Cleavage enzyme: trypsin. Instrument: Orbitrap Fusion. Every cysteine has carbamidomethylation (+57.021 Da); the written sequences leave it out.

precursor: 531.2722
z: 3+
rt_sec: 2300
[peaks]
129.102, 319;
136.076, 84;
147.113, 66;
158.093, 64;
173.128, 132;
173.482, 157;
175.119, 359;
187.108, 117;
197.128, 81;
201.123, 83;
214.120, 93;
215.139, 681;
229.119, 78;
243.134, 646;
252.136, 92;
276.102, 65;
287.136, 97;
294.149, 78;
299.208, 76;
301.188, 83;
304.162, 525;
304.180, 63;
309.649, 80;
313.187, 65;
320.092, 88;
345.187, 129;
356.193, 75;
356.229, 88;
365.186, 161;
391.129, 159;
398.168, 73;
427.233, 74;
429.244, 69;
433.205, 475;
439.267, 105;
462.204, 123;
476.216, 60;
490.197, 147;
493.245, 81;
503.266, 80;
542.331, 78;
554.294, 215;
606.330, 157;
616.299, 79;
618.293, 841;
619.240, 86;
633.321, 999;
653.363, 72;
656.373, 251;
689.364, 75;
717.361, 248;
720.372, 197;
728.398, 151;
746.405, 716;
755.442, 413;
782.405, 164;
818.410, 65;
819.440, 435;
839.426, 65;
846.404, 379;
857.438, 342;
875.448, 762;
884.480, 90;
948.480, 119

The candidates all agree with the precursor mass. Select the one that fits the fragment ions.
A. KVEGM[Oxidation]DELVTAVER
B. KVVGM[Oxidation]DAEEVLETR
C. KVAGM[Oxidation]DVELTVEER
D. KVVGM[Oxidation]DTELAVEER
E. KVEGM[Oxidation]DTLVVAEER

Best fit: C

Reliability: 99%
Fragment matches: y5 = 633.321 | b6 = 618.293 | y7 = 875.448 | y6 = 746.405 | internal LT = 215.139 | b5-H2O²⁺ = 243.134 | y2 = 304.162 | y3 = 433.205 | b8 = 846.404 | y1 = 175.119 | y7-H2O = 857.438 | b7 = 717.361 | b6-CH4SO = 554.294 | b8-CH4SO = 782.405 | internal AGM[Oxidation]D = 391.129 | y6-H2O = 728.398 | internal TV-CO = 173.128 | b5-CH4SO = 439.267 | y2-NH3 = 287.136 | b5²⁺ = 252.136 | b4 = 356.229 | internal GM[Oxidation]D = 320.092 | internal TV = 201.123 | internal LT-H2O = 197.128 | b5 = 503.266 | b6²⁺ = 309.649 | y5-NH3 = 616.299 | internal VE = 229.119 | b3 = 299.208 | a7 = 689.364 | b7-CH4SO = 653.363 | internal AGM[Oxidation] = 276.102 | a8 = 818.410 | y1-NH3 = 158.093